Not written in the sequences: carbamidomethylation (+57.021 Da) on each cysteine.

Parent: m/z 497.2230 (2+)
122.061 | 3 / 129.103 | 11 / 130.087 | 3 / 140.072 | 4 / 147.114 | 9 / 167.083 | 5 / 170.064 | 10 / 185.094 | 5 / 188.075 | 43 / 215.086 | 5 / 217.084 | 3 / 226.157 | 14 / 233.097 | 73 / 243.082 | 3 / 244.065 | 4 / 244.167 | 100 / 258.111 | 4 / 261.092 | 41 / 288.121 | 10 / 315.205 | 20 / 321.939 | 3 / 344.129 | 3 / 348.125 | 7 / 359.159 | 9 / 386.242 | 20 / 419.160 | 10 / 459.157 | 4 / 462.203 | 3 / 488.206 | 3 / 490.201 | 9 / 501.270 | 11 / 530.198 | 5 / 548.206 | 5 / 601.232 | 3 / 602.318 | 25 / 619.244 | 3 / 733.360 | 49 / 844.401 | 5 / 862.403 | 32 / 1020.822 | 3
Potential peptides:
  MEMTDAAPK: very strong
Modifications: none; Formula: C40H68N10O15S2; Calculated monoisotopic mass: 992.4307 Da; Precursor mass error: +0.7 ppm; Matched intensity: 78%; Bond coverage: 8 of 8; Species: Trichoplusia ni; Neutral mass: 992.431 Da
Assignments:
y1 +K	147.114
y2 +P	244.167
y3 +A	315.205
y4 +A	386.242
y5 +D	501.270
y6 +T	602.318
y7 +M	733.360
y8 +E	862.403
b2 +ME	261.092
y1-H2O	129.103
y1-NH3	130.087
y2-H2O	226.157
b2-H2O	243.082
a2	233.097
internal TD	217.084
internal DAA	258.111
internal TDA	288.121
internal MTD	348.125
internal TDAA	359.159
internal MTDA	419.160

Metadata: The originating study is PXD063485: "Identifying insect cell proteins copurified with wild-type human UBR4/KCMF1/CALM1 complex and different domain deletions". The analysed material came from Trichoplusia ni. Conditions of this sample: strain: High Five cells; material: purified recombinant human UBR4/KCMF1/CALM1 complex with copurified insect proteins; extract: HisTrap affinity and size-exclusion purification. Proteolysis was carried out with trypsin. Spectra from Orbitrap Exploris 480, fragmentation method HCD.